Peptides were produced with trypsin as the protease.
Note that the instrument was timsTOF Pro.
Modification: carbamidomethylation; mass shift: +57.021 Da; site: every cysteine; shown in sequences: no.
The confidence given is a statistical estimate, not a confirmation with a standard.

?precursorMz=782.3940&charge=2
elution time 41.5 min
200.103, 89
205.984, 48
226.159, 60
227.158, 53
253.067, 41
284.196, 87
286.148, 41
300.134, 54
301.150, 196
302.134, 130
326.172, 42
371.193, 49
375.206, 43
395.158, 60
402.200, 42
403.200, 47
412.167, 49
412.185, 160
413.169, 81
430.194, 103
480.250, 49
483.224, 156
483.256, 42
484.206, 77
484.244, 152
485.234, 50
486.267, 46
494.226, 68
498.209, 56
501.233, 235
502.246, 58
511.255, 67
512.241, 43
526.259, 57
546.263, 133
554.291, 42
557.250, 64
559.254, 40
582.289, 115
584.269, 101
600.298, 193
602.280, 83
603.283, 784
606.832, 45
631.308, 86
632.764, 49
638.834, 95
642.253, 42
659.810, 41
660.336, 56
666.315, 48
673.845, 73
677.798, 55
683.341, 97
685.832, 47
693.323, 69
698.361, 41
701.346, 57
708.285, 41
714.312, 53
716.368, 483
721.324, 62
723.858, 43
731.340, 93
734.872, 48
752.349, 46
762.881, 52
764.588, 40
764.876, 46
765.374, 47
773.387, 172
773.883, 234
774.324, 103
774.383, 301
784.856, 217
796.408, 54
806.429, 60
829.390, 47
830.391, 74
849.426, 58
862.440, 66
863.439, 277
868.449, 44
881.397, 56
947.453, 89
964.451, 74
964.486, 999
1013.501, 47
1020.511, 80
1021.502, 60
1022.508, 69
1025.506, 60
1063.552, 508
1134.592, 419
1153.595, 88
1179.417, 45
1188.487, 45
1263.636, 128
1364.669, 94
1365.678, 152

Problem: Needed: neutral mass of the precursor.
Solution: 1562.773 Da; that is (m/z − 1.00728) times 2.

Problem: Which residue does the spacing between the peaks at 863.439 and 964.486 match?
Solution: Subtraction gives 101.047, which matches the residue mass of threonine (T) (101.048).

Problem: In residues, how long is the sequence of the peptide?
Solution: Number of residues: 14.

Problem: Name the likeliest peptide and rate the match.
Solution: AQTEAVTFLGNQER [firm, 99%]

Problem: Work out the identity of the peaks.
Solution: y4 at 546.263 | y5 at 603.283 | y6 at 716.368 | y7 at 863.439 | y8 at 964.486 | y9 at 1063.552 | y10 at 1134.592 | y11 at 1263.636 | y12 at 1364.669 | b2 at 200.103 | b3 at 301.150 | b4 at 430.194 | b5 at 501.233 | b6 at 600.298 | b7 at 701.346 | y2-18 at 286.148 | y6-18 at 698.361 | y8-17 at 947.453 | y12-18^2 at 673.845 | b4-18 at 412.185 | b4-17 at 413.169 | b5-18 at 483.224 | b5-17 at 484.206 | b6-18 at 582.289 | b7-18 at 683.341 | a4 at 402.200 | p-18^2 at 773.387 | p-17^2 at 773.883 | int TEA at 302.134 | p-17^2+i at 774.383 | y12+i at 1365.678

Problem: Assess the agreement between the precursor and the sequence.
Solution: m/z (calc) = 782.3917; error = +2.9 ppm.

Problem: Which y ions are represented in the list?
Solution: y4, y5, y6, y7, y8, y9, y10, y11 and y12.

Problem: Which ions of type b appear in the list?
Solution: b2, b3, b4, b5, b6 and b7.